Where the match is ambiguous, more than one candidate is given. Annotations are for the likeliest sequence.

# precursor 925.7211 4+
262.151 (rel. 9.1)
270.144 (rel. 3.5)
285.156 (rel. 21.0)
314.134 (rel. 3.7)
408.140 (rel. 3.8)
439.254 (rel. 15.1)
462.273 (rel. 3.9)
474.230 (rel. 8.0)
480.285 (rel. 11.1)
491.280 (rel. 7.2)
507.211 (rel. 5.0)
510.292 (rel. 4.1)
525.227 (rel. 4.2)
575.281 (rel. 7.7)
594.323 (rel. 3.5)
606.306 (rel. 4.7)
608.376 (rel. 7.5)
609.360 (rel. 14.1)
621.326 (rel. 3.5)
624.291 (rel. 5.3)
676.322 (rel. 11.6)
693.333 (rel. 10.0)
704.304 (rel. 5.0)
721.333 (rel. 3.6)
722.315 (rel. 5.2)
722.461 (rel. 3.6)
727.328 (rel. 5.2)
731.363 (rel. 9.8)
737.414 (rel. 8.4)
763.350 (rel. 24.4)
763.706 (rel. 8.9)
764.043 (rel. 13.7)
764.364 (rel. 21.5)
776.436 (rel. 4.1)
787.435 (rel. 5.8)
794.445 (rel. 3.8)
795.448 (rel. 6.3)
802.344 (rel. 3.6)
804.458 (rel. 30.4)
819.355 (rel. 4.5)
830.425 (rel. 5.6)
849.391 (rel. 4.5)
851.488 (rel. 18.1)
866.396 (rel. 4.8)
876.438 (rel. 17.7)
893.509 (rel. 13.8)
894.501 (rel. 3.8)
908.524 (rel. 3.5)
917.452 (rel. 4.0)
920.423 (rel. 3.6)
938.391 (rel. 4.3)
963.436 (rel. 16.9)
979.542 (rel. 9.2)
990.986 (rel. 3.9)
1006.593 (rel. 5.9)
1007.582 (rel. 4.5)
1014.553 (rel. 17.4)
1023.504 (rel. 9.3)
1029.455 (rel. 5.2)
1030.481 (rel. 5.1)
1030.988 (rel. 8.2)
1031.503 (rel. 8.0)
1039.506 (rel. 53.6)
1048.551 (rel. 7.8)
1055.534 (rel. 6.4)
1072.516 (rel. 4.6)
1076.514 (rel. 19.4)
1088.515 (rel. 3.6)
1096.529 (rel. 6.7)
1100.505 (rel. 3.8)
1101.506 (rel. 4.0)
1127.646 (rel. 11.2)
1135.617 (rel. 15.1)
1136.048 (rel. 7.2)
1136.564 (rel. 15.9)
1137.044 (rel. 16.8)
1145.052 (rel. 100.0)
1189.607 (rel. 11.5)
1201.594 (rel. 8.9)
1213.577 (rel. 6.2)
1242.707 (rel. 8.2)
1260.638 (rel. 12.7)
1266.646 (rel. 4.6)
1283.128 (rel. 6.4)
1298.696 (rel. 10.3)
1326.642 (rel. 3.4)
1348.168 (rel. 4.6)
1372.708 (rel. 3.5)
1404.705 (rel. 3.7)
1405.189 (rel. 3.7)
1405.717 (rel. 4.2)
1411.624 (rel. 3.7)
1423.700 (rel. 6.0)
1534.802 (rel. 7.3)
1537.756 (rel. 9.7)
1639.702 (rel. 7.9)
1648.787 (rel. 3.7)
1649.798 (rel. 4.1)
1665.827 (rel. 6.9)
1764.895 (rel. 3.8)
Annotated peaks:
491.280 y4+
606.306 y5+ +D
721.333 y6+ +D
849.391 y7+ +Q
963.436 y8+ +N
1076.514 y9+ +L
1189.607 y10+ +I
1260.638 y11+ +A
1423.700 y12+ +Y
1537.756 y13+ +N
1665.827 y14+ +Q
1764.895 y15+ +V
990.986 y17++ +SE
1039.506 y18++ +P
693.333 y18+++
1096.529 y19++ +N
731.363 y19+++
1145.052 y20++ +P
763.706 y20+++
1201.594 y21++ +L
1283.128 y22++ +Y
1031.503 y27+++
285.156 b3+ +GVQ
608.376 b6+ +PLL
794.445 b8+ +DA
893.509 b9+ +V
1006.593 b10+ +L
1135.617 b11+ +E
1298.696 b12+ +Y
704.304 y6-NH3+
1405.717 y12-H2O+
1648.787 y14-NH3+
1030.481 y18-H2O++
1030.988 y18-NH3++
1136.048 y20-H2O++
776.436 b8-H2O+
314.134 internal PSE
439.254 internal PLLD
510.292 internal PLLDA
525.227 internal PNPSE
609.360 internal PLLDAV
764.043 y20+++ isotope
1649.798 y14-NH3+ isotope
Match: GVQPLLDAVLEYLPNPSEVQNYAILNQDDSKEK
Estimated probability: 0.99
Next best: none
Modifications: none; Calculated monoisotopic mass: 3698.8679 Da; Matched intensity: 53%; Protein: Elongation factor G, mitochondrial (Gfm1, G3I518); Residues: 306-338; Organism: Cricetulus griseus
Apparently also in the isolation window: GTFGDMLDTPDPYVELFISTTPDSR (3+), giving y2+ 262.151, y4+ 474.230, y5+ 575.281, y6+ 676.322, b7+ 722.315, y8+ 876.438, b9+ 938.391, y9+ 1023.504

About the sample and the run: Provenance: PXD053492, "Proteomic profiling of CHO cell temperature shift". Taxon: Cricetulus griseus. The sample: strain: CHO-K1 (monoclonal antibody producing); material: cells; medium: SFM-II; treatment: temperature shift to 31 °C. The proteins had been digested by trypsin. Instrument: Orbitrap Eclipse, HCD.